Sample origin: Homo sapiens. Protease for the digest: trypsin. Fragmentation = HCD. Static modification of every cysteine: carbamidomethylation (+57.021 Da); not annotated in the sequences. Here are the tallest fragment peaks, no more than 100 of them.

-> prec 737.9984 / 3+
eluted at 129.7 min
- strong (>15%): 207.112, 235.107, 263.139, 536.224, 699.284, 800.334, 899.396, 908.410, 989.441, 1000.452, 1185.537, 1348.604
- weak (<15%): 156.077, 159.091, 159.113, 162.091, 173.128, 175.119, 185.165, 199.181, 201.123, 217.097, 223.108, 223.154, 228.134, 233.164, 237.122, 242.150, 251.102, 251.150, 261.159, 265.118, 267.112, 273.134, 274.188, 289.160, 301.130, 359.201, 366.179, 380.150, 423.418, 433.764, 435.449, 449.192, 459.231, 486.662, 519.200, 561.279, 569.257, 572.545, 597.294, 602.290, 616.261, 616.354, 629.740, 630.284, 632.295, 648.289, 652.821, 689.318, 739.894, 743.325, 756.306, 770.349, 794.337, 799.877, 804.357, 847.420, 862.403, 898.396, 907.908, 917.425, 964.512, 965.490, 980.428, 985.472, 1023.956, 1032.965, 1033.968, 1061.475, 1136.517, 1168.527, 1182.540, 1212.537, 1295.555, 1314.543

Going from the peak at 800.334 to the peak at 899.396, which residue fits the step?
Difference 99.062, in line with valine (V) (residue mass 99.068).

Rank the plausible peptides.
FSYTDLHYGQTVTYSCNR (almost certain)

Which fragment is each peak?
y1 = 175.119, y2 = 289.160, y3 = 449.192, y4 = 536.224, y5 = 699.284, y6 = 800.334, y7 = 899.396, y8 = 1000.452, y10 = 1185.537, y11 = 1348.604, y12++ = 743.325, y13++ = 799.877, y15++ = 907.908, y16++ = 989.441, y17++ = 1032.965, b2 = 235.107, b10 = 1212.537, y4-NH3 = 519.200, y10-NH3 = 1168.527, y16-H2O++ = 980.428, y17-H2O++ = 1023.956, b2-H2O = 217.097, b11-H2O = 1295.555, b11-H2O++ = 648.289, a2 = 207.112, int TV-CO = 173.128, int TV = 201.123, int SY-CO = 223.108, int LH-CO = 223.154, int YT-CO = 237.122, int SY = 251.102, int LH = 251.150, int YT = 265.118, int HY-CO = 273.134, int HY = 301.130, int DLH = 366.179, y15++ iso1 = 908.410

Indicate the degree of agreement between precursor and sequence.
We calculate m/z 737.9970, so the error is +1.9 ppm.

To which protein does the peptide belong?
Sushi, von Willebrand factor type A, EGF and pentraxin domain-containing protein 1 (SVEP1, Q4LDE5), residues 2509 to 2526.